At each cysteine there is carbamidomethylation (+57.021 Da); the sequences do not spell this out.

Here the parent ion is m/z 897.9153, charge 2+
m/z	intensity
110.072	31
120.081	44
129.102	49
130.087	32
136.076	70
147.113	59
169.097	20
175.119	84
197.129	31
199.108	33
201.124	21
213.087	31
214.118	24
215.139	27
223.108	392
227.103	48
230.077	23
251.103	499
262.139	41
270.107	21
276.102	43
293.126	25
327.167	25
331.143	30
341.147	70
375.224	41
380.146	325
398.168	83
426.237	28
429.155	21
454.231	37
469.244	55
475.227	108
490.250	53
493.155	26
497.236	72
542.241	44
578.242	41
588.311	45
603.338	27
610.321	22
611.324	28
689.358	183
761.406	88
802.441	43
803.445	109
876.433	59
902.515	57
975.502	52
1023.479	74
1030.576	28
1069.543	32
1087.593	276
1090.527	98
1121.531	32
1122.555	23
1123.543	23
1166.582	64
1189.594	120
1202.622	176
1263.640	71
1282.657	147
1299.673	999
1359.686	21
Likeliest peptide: AGM[+15.9949]CGIVDVDGTLDLDK, 90%
Elemental formula: C73H123N19O29S2 | Precursor error: -0.8 ppm | Bond coverage: 12 of 16 | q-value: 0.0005 | Measured neutral mass: 1793.816 Da | Order not fixed by the main ion series: A1-M3, C4-G5, G11-T12
Fragment matches: 129.10 y1-H2O, 130.09 y1-NH3, 147.11 y1, 262.14 y2, 276.10 b3, 375.22 y3, 429.16 b5-CH4SO, 490.25 y4, 493.16 b5, 542.24 b6-CH4SO, 603.34 y5, 761.41 y7, 876.43 y8, 975.50 y9, 1090.53 y10, 1189.59 y11

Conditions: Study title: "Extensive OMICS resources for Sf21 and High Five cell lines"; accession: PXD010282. Organisms in this study: Spodoptera frugiperda and Trichoplusia ni. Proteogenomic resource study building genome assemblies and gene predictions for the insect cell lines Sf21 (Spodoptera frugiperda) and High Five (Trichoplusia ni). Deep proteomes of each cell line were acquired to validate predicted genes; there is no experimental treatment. The digestion used trypsin. Processing: isotope clusters collapsed and converted to charge 1; other peaks left as measured.